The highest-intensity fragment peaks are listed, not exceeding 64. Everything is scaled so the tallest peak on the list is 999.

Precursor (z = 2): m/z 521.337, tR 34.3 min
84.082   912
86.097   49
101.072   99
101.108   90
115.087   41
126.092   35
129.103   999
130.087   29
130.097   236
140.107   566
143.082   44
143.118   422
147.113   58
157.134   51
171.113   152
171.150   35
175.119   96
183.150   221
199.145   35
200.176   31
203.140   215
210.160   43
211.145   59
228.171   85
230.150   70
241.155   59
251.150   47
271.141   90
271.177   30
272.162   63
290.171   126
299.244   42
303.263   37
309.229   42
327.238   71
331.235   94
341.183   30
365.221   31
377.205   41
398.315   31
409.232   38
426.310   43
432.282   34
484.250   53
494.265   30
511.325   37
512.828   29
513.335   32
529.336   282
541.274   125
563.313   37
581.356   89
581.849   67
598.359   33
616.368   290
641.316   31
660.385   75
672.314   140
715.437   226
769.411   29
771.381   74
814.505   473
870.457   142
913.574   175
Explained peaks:
84.082	immonium K-NH3
101.108	a1
129.103	y1-H2O
130.087	y1-NH3
147.113	y1
200.176	a2
210.160	b2-H2O
211.145	b2-NH3
228.171	b2
299.244	a3
309.229	b3-H2O
327.238	b3
331.235	y2
398.315	a4
426.310	b4
432.282	y3
511.325	y4-H2O
512.828	parent-NH3^2
513.335	parent-NH3^2 isotope
529.336	y4
598.359	y5-H2O
616.368	y5
715.437	y6
814.505	y7
913.574	y8
Possible identities:
1. KVVVSPTK[Propionyl]K, probability 90%
Formula: C48H88N12O13
Calculated monoisotopic mass: 1040.6594 Da
Bond coverage: 8 of 8
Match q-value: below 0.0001
Organism: Homo sapiens
Observed mass: 1040.659 Da

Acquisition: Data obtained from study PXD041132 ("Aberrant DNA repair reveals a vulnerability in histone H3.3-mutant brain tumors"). Sample species: Homo sapiens. Sample details: strain: U2OS; material: cells (histone gel bands from total extract). Peptides were produced with trypsin as the protease. Tandem mass spectra were obtained on Q Exactive HF by means of HCD fragmentation.